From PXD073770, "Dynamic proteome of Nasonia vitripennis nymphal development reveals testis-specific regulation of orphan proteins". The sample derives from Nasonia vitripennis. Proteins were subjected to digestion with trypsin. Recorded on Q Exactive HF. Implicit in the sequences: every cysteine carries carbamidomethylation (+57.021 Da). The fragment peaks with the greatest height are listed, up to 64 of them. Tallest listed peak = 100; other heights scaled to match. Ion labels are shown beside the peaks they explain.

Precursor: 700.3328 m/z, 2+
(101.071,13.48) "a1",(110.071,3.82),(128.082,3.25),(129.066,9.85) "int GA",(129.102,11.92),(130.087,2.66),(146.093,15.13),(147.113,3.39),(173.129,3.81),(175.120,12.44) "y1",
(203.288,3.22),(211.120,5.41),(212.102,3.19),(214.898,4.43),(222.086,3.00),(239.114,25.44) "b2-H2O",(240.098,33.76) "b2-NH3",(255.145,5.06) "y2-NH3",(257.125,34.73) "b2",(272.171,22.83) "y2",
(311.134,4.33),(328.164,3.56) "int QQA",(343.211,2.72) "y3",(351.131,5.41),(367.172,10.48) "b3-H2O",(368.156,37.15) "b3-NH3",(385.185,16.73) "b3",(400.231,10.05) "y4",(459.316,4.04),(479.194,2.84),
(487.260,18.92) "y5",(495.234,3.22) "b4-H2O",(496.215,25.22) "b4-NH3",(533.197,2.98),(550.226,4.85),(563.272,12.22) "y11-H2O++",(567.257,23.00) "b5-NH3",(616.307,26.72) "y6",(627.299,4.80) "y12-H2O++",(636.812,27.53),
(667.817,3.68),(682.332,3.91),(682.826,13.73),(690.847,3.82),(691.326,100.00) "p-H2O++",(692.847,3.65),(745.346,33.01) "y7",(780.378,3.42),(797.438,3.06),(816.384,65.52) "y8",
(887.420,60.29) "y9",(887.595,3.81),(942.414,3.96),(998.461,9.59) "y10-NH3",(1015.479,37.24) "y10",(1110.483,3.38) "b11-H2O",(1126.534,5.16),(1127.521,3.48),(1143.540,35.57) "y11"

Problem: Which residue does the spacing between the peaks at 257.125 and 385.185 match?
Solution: gap=128.060; residue=glutamine (Q); residue mass=128.059

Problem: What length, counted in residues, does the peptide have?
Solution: Residues: 13.

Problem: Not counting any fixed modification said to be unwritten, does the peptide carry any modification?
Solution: No, none to report.

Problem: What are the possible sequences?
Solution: QQQQAAEESGAPR (almost certain, 99%)

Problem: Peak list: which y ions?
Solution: y1, y2, y3, y4, y5, y6, y7, y8, y9, y10 and y11.

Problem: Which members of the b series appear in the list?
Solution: b2 and b3.